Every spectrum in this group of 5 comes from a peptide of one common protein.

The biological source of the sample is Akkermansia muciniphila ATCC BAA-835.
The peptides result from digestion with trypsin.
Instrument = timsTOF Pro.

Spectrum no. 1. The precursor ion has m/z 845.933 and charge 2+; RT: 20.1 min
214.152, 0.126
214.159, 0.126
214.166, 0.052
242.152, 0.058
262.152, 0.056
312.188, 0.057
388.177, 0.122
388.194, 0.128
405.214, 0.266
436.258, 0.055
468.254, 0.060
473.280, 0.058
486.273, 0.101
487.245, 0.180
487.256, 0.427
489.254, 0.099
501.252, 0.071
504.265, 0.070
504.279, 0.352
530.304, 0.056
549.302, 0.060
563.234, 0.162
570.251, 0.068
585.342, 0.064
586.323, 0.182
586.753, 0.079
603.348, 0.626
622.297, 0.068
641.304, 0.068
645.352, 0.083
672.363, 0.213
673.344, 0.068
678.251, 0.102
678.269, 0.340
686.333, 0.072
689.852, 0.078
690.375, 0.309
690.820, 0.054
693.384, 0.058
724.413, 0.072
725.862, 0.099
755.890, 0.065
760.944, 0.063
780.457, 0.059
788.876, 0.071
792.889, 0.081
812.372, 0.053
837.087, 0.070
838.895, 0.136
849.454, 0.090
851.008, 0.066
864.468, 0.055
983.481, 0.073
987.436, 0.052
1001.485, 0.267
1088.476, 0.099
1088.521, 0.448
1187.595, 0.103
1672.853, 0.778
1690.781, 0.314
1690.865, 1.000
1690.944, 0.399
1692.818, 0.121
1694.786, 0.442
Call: QIYVVSPLIDGEDSR
Probability correct: 99%
Fragment assignments:
214.152, 0.126 "a(2)"
214.159, 0.126 "unknown"
214.166, 0.052 "unknown"
242.152, 0.058 "b(2)"
262.152, 0.056 "y(2)"
312.188, 0.057 "unknown"
388.177, 0.122 "unknown"
388.194, 0.128 "b(3)-NH3"
405.214, 0.266 "b(3)"
436.258, 0.055 "unknown"
468.254, 0.060 "unknown"
473.280, 0.058 "unknown"
486.273, 0.101 "b(4)-H2O"
487.245, 0.180 "unknown"
487.256, 0.427 "b(4)-NH3"
489.254, 0.099 "unknown"
501.252, 0.071 "y(9)++"
504.265, 0.070 "unknown"
504.279, 0.352 "b(4)"
530.304, 0.056 "unknown"
549.302, 0.060 "unknown"
563.234, 0.162 "y(5)"
570.251, 0.068 "unknown"
585.342, 0.064 "b(5)-H2O"
586.323, 0.182 "b(5)-NH3"
586.753, 0.079 "unknown"
603.348, 0.626 "b(5)"
622.297, 0.068 "unknown"
641.304, 0.068 "unknown"
645.352, 0.083 "unknown"
672.363, 0.213 "b(6)-H2O"
673.344, 0.068 "b(6)-NH3"
678.251, 0.102 "unknown"
678.269, 0.340 "y(6)"
686.333, 0.072 "unknown"
689.852, 0.078 "unknown"
690.375, 0.309 "b(6)"
690.820, 0.054 "unknown"
693.384, 0.058 "unknown"
724.413, 0.072 "unknown"
725.862, 0.099 "unknown"
755.890, 0.065 "unknown"
760.944, 0.063 "unknown"
780.457, 0.059 "unknown"
788.876, 0.071 "unknown"
792.889, 0.081 "unknown"
812.372, 0.053 "unknown"
837.087, 0.070 "unknown"
838.895, 0.136 "unknown"
849.454, 0.090 "unknown"
851.008, 0.066 "unknown"
864.468, 0.055 "unknown"
983.481, 0.073 "y(9)-H2O"
987.436, 0.052 "unknown"
1001.485, 0.267 "y(9)"
1088.476, 0.099 "unknown"
1088.521, 0.448 "y(10)"
1187.595, 0.103 "y(11)"
1672.853, 0.778 "unknown"
1690.781, 0.314 "unknown"
1690.865, 1.000 "prec"
1690.944, 0.399 "unknown"
1692.818, 0.121 "unknown"
1694.786, 0.442 "unknown"

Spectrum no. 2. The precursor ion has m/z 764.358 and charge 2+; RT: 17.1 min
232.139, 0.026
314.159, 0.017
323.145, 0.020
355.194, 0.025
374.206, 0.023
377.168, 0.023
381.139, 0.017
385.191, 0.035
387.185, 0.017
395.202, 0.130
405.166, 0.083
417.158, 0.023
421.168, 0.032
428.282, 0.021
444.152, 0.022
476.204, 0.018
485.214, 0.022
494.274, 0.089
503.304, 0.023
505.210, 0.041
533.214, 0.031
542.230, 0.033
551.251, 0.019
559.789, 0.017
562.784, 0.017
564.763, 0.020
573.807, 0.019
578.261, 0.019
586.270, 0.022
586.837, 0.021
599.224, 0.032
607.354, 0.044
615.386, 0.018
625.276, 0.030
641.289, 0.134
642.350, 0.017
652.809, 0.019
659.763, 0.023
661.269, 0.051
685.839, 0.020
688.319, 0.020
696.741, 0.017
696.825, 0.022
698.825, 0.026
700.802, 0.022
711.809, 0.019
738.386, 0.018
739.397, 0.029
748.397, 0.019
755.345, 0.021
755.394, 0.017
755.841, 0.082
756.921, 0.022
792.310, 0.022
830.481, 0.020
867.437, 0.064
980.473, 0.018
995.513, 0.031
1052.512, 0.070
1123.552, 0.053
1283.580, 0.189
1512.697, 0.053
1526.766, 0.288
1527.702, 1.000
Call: MLC(cam)AGQEMIVYGR
Probability correct: 99%
Fragment assignments:
232.139, 0.026 "y(2)"
314.159, 0.017 "unknown"
323.145, 0.020 "unknown"
355.194, 0.025 "unknown"
374.206, 0.023 "unknown"
377.168, 0.023 "a(3)"
381.139, 0.017 "unknown"
385.191, 0.035 "unknown"
387.185, 0.017 "unknown"
395.202, 0.130 "y(3)"
405.166, 0.083 "b(3)"
417.158, 0.023 "unknown"
421.168, 0.032 "unknown"
428.282, 0.021 "unknown"
444.152, 0.022 "unknown"
476.204, 0.018 "b(4)"
485.214, 0.022 "unknown"
494.274, 0.089 "y(4)"
503.304, 0.023 "unknown"
505.210, 0.041 "unknown"
533.214, 0.031 "b(5)"
542.230, 0.033 "unknown"
551.251, 0.019 "unknown"
559.789, 0.017 "unknown"
562.784, 0.017 "unknown"
564.763, 0.020 "unknown"
573.807, 0.019 "unknown"
578.261, 0.019 "unknown"
586.270, 0.022 "unknown"
586.837, 0.021 "unknown"
599.224, 0.032 "unknown"
607.354, 0.044 "y(5)"
615.386, 0.018 "unknown"
625.276, 0.030 "unknown"
641.289, 0.134 "unknown"
642.350, 0.017 "unknown"
652.809, 0.019 "unknown"
659.763, 0.023 "unknown"
661.269, 0.051 "b(6)"
685.839, 0.020 "unknown"
688.319, 0.020 "unknown"
696.741, 0.017 "unknown"
696.825, 0.022 "unknown"
698.825, 0.026 "unknown"
700.802, 0.022 "unknown"
711.809, 0.019 "unknown"
738.386, 0.018 "y(6)"
739.397, 0.029 "unknown"
748.397, 0.019 "unknown"
755.345, 0.021 "prec-H2O++"
755.394, 0.017 "unknown"
755.841, 0.082 "prec-NH3++"
756.921, 0.022 "unknown"
792.310, 0.022 "unknown"
830.481, 0.020 "unknown"
867.437, 0.064 "y(7)"
980.473, 0.018 "unknown"
995.513, 0.031 "y(8)"
1052.512, 0.070 "y(9)"
1123.552, 0.053 "y(10)"
1283.580, 0.189 "y(11)"
1512.697, 0.053 "unknown"
1526.766, 0.288 "unknown"
1527.702, 1.000 "prec"

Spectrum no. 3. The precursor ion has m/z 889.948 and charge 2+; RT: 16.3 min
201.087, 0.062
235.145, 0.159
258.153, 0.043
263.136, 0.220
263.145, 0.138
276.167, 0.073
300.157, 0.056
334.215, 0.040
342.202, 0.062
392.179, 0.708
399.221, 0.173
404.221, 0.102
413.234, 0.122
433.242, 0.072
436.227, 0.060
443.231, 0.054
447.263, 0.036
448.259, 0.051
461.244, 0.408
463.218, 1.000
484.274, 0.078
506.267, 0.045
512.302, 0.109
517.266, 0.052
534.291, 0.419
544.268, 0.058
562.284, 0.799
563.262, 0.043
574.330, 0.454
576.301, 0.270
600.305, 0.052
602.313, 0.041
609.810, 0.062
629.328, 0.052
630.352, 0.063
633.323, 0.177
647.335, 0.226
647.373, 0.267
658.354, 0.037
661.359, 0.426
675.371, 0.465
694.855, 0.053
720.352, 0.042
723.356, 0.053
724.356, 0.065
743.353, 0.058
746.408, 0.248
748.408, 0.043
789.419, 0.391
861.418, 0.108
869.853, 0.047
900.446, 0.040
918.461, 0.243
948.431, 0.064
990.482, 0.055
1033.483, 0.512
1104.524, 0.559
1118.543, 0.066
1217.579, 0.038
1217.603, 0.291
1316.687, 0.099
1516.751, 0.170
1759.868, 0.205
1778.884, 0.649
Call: YVEAVLADEQSLGQTR
Probability correct: 99%
Fragment assignments:
201.087, 0.062 "internal-EA"
235.145, 0.159 "a(2)"
258.153, 0.043 "y(2)-H2O"
263.136, 0.220 "b(2)"
263.145, 0.138 "unknown"
276.167, 0.073 "y(2)"
300.157, 0.056 "internal-VEA"
334.215, 0.040 "unknown"
342.202, 0.062 "unknown"
392.179, 0.708 "b(3)"
399.221, 0.173 "internal-VEAV"
404.221, 0.102 "y(3)"
413.234, 0.122 "unknown"
433.242, 0.072 "unknown"
436.227, 0.060 "unknown"
443.231, 0.054 "y(4)-H2O"
447.263, 0.036 "unknown"
448.259, 0.051 "unknown"
461.244, 0.408 "y(4)"
463.218, 1.000 "b(4)"
484.274, 0.078 "unknown"
506.267, 0.045 "unknown"
512.302, 0.109 "unknown"
517.266, 0.052 "unknown"
534.291, 0.419 "a(5)"
544.268, 0.058 "b(5)-H2O"
562.284, 0.799 "b(5)"
563.262, 0.043 "unknown"
574.330, 0.454 "y(5)"
576.301, 0.270 "unknown"
600.305, 0.052 "y(11)-H2O++"
602.313, 0.041 "unknown"
609.810, 0.062 "unknown"
629.328, 0.052 "unknown"
630.352, 0.063 "unknown"
633.323, 0.177 "unknown"
647.335, 0.226 "unknown"
647.373, 0.267 "a(6)"
658.354, 0.037 "unknown"
661.359, 0.426 "y(6)"
675.371, 0.465 "b(6)"
694.855, 0.053 "unknown"
720.352, 0.042 "unknown"
723.356, 0.053 "unknown"
724.356, 0.065 "unknown"
743.353, 0.058 "unknown"
746.408, 0.248 "b(7)"
748.408, 0.043 "unknown"
789.419, 0.391 "y(7)"
861.418, 0.108 "b(8)"
869.853, 0.047 "unknown"
900.446, 0.040 "y(8)-H2O"
918.461, 0.243 "y(8)"
948.431, 0.064 "unknown"
990.482, 0.055 "b(9)"
1033.483, 0.512 "y(9)"
1104.524, 0.559 "y(10)"
1118.543, 0.066 "b(10)"
1217.579, 0.038 "unknown"
1217.603, 0.291 "y(11)"
1316.687, 0.099 "y(12)"
1516.751, 0.170 "y(14)"
1759.868, 0.205 "unknown"
1778.884, 0.649 "prec"

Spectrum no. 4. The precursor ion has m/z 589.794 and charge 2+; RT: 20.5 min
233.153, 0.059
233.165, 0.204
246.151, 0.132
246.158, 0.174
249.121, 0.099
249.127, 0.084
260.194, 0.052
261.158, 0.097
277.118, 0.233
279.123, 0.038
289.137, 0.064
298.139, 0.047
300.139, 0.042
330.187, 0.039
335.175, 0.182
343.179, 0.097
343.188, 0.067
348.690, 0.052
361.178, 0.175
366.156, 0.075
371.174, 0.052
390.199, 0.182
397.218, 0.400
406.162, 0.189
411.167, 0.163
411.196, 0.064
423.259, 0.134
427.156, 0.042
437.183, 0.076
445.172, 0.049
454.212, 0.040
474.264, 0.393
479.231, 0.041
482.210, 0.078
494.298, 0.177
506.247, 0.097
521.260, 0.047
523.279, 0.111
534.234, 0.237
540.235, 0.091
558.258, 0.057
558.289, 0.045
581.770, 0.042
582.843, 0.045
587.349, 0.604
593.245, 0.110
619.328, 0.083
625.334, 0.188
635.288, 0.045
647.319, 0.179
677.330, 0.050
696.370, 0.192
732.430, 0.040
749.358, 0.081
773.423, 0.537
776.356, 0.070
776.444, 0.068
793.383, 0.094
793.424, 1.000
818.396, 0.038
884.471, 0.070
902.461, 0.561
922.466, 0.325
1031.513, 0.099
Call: FEEWLLDAR
Probability correct: 99%
Fragment assignments:
233.153, 0.059 "unknown"
233.165, 0.204 "unknown"
246.151, 0.132 "unknown"
246.158, 0.174 "y(2)"
249.121, 0.099 "a(2)"
249.127, 0.084 "unknown"
260.194, 0.052 "unknown"
261.158, 0.097 "unknown"
277.118, 0.233 "b(2)"
279.123, 0.038 "unknown"
289.137, 0.064 "unknown"
298.139, 0.047 "unknown"
300.139, 0.042 "unknown"
330.187, 0.039 "unknown"
335.175, 0.182 "unknown"
343.179, 0.097 "y(3)-H2O"
343.188, 0.067 "unknown"
348.690, 0.052 "unknown"
361.178, 0.175 "y(3)"
366.156, 0.075 "unknown"
371.174, 0.052 "unknown"
390.199, 0.182 "unknown"
397.218, 0.400 "unknown"
406.162, 0.189 "b(3)"
411.167, 0.163 "unknown"
411.196, 0.064 "unknown"
423.259, 0.134 "unknown"
427.156, 0.042 "internal-EEW-H2O"
437.183, 0.076 "unknown"
445.172, 0.049 "internal-EEW"
454.212, 0.040 "unknown"
474.264, 0.393 "y(4)"
479.231, 0.041 "unknown"
482.210, 0.078 "unknown"
494.298, 0.177 "unknown"
506.247, 0.097 "unknown"
521.260, 0.047 "unknown"
523.279, 0.111 "unknown"
534.234, 0.237 "unknown"
540.235, 0.091 "unknown"
558.258, 0.057 "unknown"
558.289, 0.045 "unknown"
581.770, 0.042 "unknown"
582.843, 0.045 "unknown"
587.349, 0.604 "y(5)"
593.245, 0.110 "unknown"
619.328, 0.083 "unknown"
625.334, 0.188 "unknown"
635.288, 0.045 "unknown"
647.319, 0.179 "unknown"
677.330, 0.050 "unknown"
696.370, 0.192 "unknown"
732.430, 0.040 "unknown"
749.358, 0.081 "unknown"
773.423, 0.537 "y(6)"
776.356, 0.070 "unknown"
776.444, 0.068 "unknown"
793.383, 0.094 "unknown"
793.424, 1.000 "unknown"
818.396, 0.038 "b(6)"
884.471, 0.070 "y(7)-H2O"
902.461, 0.561 "y(7)"
922.466, 0.325 "unknown"
1031.513, 0.099 "y(8)"

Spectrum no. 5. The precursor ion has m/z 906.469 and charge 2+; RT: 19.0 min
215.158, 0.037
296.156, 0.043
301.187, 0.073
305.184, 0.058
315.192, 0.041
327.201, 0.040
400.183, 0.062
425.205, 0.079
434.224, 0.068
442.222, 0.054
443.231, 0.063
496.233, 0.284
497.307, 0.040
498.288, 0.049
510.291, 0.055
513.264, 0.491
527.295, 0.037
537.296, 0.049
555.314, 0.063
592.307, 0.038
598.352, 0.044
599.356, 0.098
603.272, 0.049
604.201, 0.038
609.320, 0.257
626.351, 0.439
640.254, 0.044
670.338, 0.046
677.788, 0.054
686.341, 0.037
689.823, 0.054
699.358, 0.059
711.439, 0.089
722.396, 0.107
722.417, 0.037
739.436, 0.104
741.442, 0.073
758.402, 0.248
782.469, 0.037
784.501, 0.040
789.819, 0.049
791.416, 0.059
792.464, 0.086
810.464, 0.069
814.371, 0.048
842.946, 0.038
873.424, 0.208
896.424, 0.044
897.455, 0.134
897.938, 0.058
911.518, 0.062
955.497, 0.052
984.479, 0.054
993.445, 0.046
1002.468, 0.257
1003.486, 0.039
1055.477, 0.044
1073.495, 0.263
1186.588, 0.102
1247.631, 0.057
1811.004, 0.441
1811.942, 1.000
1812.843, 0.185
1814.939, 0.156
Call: QLAEAILAEDPNLESAK
Probability correct: 99%
Fragment assignments:
215.158, 0.037 "unknown"
296.156, 0.043 "b(3)-NH3"
301.187, 0.073 "unknown"
305.184, 0.058 "y(3)"
315.192, 0.041 "unknown"
327.201, 0.040 "unknown"
400.183, 0.062 "unknown"
425.205, 0.079 "b(4)-NH3"
434.224, 0.068 "y(4)"
442.222, 0.054 "b(4)"
443.231, 0.063 "unknown"
496.233, 0.284 "b(5)-NH3"
497.307, 0.040 "unknown"
498.288, 0.049 "unknown"
510.291, 0.055 "unknown"
513.264, 0.491 "b(5)"
527.295, 0.037 "unknown"
537.296, 0.049 "unknown"
555.314, 0.063 "unknown"
592.307, 0.038 "unknown"
598.352, 0.044 "a(6)"
599.356, 0.098 "unknown"
603.272, 0.049 "unknown"
604.201, 0.038 "unknown"
609.320, 0.257 "b(6)-NH3"
626.351, 0.439 "b(6)"
640.254, 0.044 "unknown"
670.338, 0.046 "unknown"
677.788, 0.054 "unknown"
686.341, 0.037 "unknown"
689.823, 0.054 "unknown"
699.358, 0.059 "unknown"
711.439, 0.089 "a(7)"
722.396, 0.107 "unknown"
722.417, 0.037 "b(7)-NH3"
739.436, 0.104 "b(7)"
741.442, 0.073 "unknown"
758.402, 0.248 "y(7)"
782.469, 0.037 "a(8)"
784.501, 0.040 "unknown"
789.819, 0.049 "unknown"
791.416, 0.059 "unknown"
792.464, 0.086 "b(8)-H2O"
810.464, 0.069 "b(8)"
814.371, 0.048 "unknown"
842.946, 0.038 "unknown"
873.424, 0.208 "y(8)"
896.424, 0.044 "unknown"
897.455, 0.134 "prec-H2O++"
897.938, 0.058 "unknown"
911.518, 0.062 "unknown"
955.497, 0.052 "unknown"
984.479, 0.054 "y(9)-H2O"
993.445, 0.046 "unknown"
1002.468, 0.257 "y(9)"
1003.486, 0.039 "unknown"
1055.477, 0.044 "unknown"
1073.495, 0.263 "y(10)"
1186.588, 0.102 "y(11)"
1247.631, 0.057 "b(12)-H2O"
1811.004, 0.441 "unknown"
1811.942, 1.000 "unknown"
1812.843, 0.185 "unknown"
1814.939, 0.156 "unknown"

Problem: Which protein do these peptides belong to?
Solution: Probable DNA 3'-5' helicase RecG (Amuc_1212, B2URF2).

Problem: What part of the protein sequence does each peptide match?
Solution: YVEAVLADEQSLGQTR (98-113), MLCAGQEMIVYGR (127-139), QIYVVSPLIDGEDSR (487-501), FEEWLLDAR (650-658), QLAEAILAEDPNLESAK (665-681).

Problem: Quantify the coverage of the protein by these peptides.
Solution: Sequence coverage: 70/699 residues, 10%.